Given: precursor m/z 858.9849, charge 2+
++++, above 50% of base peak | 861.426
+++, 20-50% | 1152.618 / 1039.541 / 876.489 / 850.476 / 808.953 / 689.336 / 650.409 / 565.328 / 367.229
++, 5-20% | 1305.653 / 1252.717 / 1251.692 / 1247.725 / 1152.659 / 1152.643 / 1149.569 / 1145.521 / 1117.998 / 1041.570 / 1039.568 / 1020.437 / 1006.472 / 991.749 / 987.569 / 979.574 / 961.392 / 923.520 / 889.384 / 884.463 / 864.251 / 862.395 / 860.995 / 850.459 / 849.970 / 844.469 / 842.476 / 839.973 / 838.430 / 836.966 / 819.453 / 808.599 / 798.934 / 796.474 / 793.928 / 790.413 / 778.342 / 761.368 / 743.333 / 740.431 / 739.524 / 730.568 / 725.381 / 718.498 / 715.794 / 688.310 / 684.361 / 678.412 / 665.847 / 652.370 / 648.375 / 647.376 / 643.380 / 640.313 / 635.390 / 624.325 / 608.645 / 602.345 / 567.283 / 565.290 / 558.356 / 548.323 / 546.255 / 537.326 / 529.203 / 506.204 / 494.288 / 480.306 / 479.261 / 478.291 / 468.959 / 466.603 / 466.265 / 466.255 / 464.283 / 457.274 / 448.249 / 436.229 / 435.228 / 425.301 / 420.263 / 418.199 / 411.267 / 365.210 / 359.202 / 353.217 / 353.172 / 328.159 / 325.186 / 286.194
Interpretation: TPGPIVIYQTLVYPR, fairly high
Modified residues: none
Chemical formula: C82H129N19O21
Monoisotopic mass: 1715.9610 Da
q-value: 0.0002
Precursor neutral mass: 1715.955 Da
Residues whose order the peaks leave open: T1-I5, Q9-T10, L11-V12, Y13-R15
Fragment assignments: 418.199 [y3-NH3] | 435.228 [y3] | 448.249 [b5-H2O] | 466.265 [b5] | 565.328 [b6] | 647.376 [y5] | 678.412 [b7] | 849.970 [p-H2O^2] | 850.476 [p-NH3^2] | 876.489 [y7] | 1039.568 [y8] | 1152.643 [y9] | 1251.692 [y10]

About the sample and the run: Sample conditions: organism: Macaca fascicularis; material: sperm. Digestion of the proteins employed trypsin. Spectrometer: timsTOF Pro.